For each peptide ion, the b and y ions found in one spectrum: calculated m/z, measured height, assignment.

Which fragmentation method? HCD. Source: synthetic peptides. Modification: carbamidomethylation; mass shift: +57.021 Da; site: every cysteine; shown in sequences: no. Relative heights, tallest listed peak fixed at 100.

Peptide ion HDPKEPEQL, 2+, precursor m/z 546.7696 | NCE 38
	132.102   7 [y1]
	253.093   100 [b2]
	260.160   12 [y2]
	304.145   2 [b5 2+]
	350.146   2 [b3]
	352.672   3 [b6 2+]
	389.203   2 [y3]
	417.193   5 [b7 2+]
	478.241   2 [b4]
	481.222   3 [b8 2+]
	486.256   23 [y4]
	607.283   8 [b5]
	615.298   2 [y5]
	743.393   1 [y6]
	833.379   3 [b7]
	840.446   16 [y7]

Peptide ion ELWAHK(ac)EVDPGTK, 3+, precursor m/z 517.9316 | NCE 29
	147.113   4 [y1]
	201.621   3 [y4 2+]
	243.134   4 [b2]
	248.160   3 [y2]
	305.182   3 [y3]
	402.235   100 [y4]
	526.772   19 [y9 2+]
	562.291   35 [y10 2+]
	616.330   6 [y6]
	655.330   29 [y11 2+]
	711.872   2 [y12 2+]
	745.373   4 [y7]
	915.478   7 [y8]

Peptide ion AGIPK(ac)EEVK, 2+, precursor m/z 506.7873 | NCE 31
	129.066   2 [b2]
	147.113   5 [y1]
	242.150   4 [b3]
	246.181   9 [y2]
	375.224   1 [y3]
	386.216   85 [y6 2+]
	442.758   3 [y7 2+]
	504.266   6 [y4]
	674.372   8 [y5]
	771.425   100 [y6]
	884.509   1 [y7]

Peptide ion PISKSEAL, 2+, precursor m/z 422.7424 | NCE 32
	132.102   48 [y1]
	203.139   30 [y2]
	211.144   31 [b2]
	298.176   13 [b3]
	321.676   7 [b6 2+]
	357.195   11 [b7 2+]
	419.214   7 [y4]
	426.271   10 [b4]
	513.303   7 [b5]
	547.309   16 [y5]
	634.341   100 [y6]
	642.346   8 [b6]
	713.383   13 [b7]
	747.425   46 [y7]